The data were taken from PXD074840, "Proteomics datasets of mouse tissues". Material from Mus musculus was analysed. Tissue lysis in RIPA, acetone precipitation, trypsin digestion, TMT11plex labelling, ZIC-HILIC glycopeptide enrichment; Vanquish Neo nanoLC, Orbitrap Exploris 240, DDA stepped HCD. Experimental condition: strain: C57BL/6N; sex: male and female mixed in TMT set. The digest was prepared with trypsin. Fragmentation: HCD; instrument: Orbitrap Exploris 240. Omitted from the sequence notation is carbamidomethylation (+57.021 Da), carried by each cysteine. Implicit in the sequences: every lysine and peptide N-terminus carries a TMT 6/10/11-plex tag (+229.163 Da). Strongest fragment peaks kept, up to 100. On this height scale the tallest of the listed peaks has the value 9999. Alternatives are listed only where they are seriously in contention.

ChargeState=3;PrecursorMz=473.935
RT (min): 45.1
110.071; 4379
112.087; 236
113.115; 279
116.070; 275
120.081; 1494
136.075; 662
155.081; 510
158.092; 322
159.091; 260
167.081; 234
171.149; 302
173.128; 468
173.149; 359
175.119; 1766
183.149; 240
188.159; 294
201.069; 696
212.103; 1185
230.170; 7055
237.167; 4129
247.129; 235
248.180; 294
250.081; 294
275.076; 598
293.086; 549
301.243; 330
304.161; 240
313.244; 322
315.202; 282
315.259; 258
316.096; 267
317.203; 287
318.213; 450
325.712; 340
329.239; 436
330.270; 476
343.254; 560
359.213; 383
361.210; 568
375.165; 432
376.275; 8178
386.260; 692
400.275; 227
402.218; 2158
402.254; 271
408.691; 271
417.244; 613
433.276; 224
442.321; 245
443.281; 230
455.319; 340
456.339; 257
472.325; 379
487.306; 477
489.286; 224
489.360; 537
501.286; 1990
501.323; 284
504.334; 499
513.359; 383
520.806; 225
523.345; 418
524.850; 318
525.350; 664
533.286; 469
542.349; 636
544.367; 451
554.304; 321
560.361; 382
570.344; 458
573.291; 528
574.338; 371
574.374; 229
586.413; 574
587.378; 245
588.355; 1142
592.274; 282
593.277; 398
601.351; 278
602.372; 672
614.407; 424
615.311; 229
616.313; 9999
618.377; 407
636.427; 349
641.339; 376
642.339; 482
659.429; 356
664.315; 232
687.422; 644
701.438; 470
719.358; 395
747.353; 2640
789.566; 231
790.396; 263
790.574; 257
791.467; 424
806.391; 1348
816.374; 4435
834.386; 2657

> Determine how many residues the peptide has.
The peptide is 9 residues long.

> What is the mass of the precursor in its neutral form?
With 1.00728 as the proton mass, (m/z − 1.00728) × 3 = 1418.783 Da.

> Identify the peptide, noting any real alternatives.
  GDVDMSLPK | very strong

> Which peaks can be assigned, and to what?
230.170 -> intact tag, 237.167 -> y2²⁺, 376.275 -> y1, 402.218 -> b2, 455.319 -> y2-H2O, 501.286 -> b3, 586.413 -> y3, 616.313 -> b4, 719.358 -> a5, 747.353 -> b5, 806.391 -> a6, 816.374 -> b6-H2O, 834.386 -> b6

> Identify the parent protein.
AHNAK nucleoprotein (Ahnak, E9Q616), residues 2835 to 2843.

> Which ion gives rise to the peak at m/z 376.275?
m/z 376.275 is labelled y1, which refers to the last residue (K), charge 1+.

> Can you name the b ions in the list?
b2, b3, b4, b5 and b6.

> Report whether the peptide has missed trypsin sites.
No.